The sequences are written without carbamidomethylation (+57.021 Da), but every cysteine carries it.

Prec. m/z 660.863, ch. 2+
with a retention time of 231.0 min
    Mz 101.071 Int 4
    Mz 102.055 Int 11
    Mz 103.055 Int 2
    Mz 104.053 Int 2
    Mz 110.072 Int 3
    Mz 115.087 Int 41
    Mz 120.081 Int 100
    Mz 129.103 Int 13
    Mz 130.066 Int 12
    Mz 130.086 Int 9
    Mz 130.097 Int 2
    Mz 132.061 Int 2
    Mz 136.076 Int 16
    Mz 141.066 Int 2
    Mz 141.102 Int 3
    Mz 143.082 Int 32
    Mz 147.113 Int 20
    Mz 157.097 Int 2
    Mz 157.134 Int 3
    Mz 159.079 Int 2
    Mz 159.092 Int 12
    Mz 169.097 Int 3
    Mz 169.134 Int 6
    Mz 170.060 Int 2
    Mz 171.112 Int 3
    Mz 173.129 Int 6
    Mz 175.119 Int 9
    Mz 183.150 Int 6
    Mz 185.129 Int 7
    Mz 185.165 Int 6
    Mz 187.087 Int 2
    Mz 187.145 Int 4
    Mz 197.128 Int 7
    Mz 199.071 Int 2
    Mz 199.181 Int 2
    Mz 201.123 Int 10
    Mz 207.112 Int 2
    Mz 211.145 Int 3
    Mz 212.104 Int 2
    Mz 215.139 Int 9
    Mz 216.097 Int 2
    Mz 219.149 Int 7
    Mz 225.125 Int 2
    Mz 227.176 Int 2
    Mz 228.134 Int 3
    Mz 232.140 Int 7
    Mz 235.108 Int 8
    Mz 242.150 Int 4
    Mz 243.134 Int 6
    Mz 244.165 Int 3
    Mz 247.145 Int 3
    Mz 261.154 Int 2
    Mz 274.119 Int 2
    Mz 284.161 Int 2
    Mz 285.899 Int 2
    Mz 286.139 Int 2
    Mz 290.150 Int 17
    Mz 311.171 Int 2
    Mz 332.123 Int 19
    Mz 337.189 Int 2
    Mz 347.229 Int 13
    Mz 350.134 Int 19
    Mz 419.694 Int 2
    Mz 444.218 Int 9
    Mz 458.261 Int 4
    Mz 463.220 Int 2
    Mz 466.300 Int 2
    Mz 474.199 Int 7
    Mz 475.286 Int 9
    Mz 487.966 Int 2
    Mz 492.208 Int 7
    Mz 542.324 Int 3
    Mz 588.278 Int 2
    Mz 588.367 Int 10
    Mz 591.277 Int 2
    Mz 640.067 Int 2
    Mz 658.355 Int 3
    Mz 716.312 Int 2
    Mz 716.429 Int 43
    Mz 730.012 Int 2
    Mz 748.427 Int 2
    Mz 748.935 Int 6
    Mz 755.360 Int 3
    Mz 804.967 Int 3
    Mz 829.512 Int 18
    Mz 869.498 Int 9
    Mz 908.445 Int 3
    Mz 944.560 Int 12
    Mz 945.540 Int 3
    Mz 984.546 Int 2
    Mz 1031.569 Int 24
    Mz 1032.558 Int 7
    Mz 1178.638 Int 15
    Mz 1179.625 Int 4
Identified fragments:
  101.071 immonium Q
  115.087 a1
  120.081 immonium F
  129.103 y1-H2O
  130.086 y1-NH3
  143.082 b1
  147.113 y1
  157.134 int(AI-CO)
  171.112 int(IG)
  173.129 int(SL-CO)
  185.129 int(AI)
  201.123 int(SL)
  207.112 int(FS-CO)
  216.097 int(QS)
  235.108 int(FS)
  242.150 int(IQ)
  286.139 int(DIG)
  290.150 b2
  332.123 int(FSD-H2O)
  347.229 y3
  350.134 int(FSD)
  458.261 y4-NH3
  463.220 int(FSDI)
  474.199 b4-H2O
  475.286 y4
  492.208 b4
  588.367 y5
  716.429 y7
  829.512 y8
  1031.569 y10
  1178.638 y11
ID: [Carbamyl]-VFSDIGAIQSLK
ID confidence: 0.99
Matched intensity: 64%
Bond coverage: 8 of 11
Neutral mass: 1319.711 Da

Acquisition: The sample material stems from Homo sapiens. The sample was digested using trypsin. Ions fragmented via HCD.